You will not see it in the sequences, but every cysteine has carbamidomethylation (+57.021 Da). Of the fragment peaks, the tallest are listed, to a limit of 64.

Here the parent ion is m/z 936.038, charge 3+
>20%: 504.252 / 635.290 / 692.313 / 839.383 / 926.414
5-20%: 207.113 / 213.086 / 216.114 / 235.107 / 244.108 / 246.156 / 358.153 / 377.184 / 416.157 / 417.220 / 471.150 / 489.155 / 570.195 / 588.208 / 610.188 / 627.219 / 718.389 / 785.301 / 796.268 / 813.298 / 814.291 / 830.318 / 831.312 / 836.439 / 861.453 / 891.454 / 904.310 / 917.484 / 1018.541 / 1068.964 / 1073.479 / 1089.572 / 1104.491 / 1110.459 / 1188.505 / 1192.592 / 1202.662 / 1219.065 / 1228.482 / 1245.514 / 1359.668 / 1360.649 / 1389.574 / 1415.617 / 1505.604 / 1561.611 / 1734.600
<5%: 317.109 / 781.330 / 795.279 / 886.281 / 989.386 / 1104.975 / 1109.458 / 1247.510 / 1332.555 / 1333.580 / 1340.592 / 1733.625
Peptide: GWNNDGWGDGWGDGSGDFSFGMSGNAR
Match confidence: 0.99
Modified residues: none; Formula: C120H156N36O42S; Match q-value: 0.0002; From protein: Uncharacterized protein (JAZ07_22725, A0A9E4P713); Order taken from the database: G1-W2, N4-D5, G6-W7, G8-W11, G12-D13, G24-N25, A26-R27
Marked peaks:
692.313,y7
839.383,y8
926.414,y9
504.252,y5
635.290,y6
1073.479,y10
1245.514,y12
244.108,b2
417.220,y4
246.156,y2
570.195,b5-NH3
813.298,b7-NH3
1561.611,y16
1188.505,y11
216.114,a2
235.107,internal-FS
1389.574,y14
207.113,internal-FS-CO
627.219,b6-NH3
416.157,internal-DGWG
830.318,b7
1110.459,y22++
358.153,b3
1332.555,y13
317.109,internal-GDGS
781.330,y16++
1733.625,b17

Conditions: Sample details: organism: Loripes orbiculatus with symbionts (Candidatus Thiodiazotropha taylori, Shewanella sp.); material: gill tissue; setting: intertidal seagrass sediment. The enzyme used for digestion was trypsin. Recorded with HCD fragmentation (instrument: Q Exactive HF).